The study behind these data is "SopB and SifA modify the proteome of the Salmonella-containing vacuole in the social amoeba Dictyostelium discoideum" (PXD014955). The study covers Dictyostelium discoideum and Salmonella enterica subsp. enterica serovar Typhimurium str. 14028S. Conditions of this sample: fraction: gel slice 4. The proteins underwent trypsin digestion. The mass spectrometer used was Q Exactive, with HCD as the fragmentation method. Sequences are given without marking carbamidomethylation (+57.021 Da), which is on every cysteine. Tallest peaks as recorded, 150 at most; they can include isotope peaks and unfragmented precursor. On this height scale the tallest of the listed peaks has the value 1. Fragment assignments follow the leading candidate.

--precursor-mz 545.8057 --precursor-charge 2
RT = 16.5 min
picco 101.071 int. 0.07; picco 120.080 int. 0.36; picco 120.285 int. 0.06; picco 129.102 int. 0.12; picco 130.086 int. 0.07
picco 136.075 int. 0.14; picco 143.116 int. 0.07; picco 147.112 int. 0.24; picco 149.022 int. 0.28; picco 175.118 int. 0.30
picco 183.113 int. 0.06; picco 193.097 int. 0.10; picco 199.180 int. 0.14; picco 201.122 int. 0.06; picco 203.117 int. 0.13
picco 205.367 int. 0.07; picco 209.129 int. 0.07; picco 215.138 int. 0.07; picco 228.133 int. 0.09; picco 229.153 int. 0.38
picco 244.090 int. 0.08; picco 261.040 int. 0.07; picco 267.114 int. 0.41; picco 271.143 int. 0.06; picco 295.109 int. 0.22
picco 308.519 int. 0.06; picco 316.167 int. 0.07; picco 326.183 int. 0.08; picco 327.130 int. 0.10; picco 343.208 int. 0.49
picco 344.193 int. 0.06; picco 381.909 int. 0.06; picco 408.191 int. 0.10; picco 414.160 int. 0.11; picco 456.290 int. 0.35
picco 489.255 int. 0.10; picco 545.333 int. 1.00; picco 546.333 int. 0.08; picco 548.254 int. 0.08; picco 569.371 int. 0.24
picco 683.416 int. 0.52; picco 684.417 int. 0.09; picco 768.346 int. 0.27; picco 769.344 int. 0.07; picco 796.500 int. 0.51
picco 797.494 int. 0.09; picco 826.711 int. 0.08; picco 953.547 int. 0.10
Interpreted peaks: 175.118 y1, 343.208 y3, 456.290 y4, 569.371 y5, 683.416 y6, 796.500 y7, 295.109 b2, 408.191 b3, 326.183 y3-17, 344.193 b3-64, 267.114 a2, 228.133 int LN, 120.080 imm(F), 684.417 y6+i
Match: M(+15.99)FLNLLPAR (99%)
PTMs: oxidation on M1; Calculated mass: 1089.6005 Da; Protein match: GTP-binding protein 1 (gtpbp1, Q54D77); Residues: 430-438; Measured neutral mass: 1089.597 Da